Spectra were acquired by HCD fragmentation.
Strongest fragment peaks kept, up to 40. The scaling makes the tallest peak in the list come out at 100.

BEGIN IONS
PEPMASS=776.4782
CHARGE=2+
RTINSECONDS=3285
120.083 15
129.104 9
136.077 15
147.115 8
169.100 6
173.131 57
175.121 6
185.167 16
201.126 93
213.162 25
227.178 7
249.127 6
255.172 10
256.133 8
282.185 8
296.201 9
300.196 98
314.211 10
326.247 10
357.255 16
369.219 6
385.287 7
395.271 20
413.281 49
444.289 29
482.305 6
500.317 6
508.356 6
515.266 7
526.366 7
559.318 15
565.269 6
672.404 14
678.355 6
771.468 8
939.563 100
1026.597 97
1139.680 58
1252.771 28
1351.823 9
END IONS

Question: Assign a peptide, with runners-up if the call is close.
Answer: SIVLLSPAVIDSPLK
Match probability: 99%

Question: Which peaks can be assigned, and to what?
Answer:
| m/z | ion |
|---|---|
| 129.104 | y1-18 |
| 147.115 | y1 |
| 169.100 | int. PA |
| 173.131 | a2 |
| 185.167 | int. IV-28 |
| 201.126 | b2 |
| 213.162 | int. IV |
| 227.178 | int. LL |
| 256.133 | int. SPA |
| 282.185 | b3-18 |
| 296.201 | int. LLS-18 |
| 300.196 | b3 |
| 314.211 | int. LLS |
| 326.247 | int. IVL |
| 357.255 | y3 |
| 369.219 | int. LSPA |
| 385.287 | a4 |
| 395.271 | b4-18 |
| 413.281 | b4 |
| 444.289 | y4 |
| 508.356 | b5-18 |
| 526.366 | b5 |
| 559.318 | y5 |
| 672.404 | y6 |
| 771.468 | y7 |
| 939.563 | y9 |
| 1026.597 | y10 |
| 1139.680 | y11 |
| 1252.771 | y12 |

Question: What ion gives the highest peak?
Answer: Peak m/z 939.563 -> y9: the last 9 residues (PAVIDSPLK), charge 1+.